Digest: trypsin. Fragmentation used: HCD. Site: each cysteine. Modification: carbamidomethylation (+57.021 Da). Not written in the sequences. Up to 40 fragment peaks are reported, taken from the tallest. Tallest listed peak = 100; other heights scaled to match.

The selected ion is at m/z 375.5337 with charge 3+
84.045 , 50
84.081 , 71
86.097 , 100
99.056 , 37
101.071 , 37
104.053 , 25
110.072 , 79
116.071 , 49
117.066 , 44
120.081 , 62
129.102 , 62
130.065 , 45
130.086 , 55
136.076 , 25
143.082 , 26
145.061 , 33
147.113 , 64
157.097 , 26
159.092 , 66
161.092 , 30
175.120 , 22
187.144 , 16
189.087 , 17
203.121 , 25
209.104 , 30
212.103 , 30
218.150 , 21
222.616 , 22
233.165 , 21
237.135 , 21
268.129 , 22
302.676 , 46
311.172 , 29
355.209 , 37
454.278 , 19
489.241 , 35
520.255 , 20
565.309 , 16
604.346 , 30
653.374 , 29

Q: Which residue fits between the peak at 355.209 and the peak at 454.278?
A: The distance between the peaks is 99.069, which fits the residue mass of valine (V), 99.068.

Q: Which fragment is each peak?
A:
147.113  y1 +K
218.150  y2 +A
355.209  y3 +H
454.278  y4 +V
653.374  y6 +AQ
129.102  y1-18
130.086  y1-17
565.309  y5-17
268.129  b3-18
157.097  a2
84.045  imm Q-17
84.081  imm K-17
101.071  imm Q
110.072  imm H
159.092  imm W

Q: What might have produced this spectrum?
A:
1) PSTWAQVHAK 0.99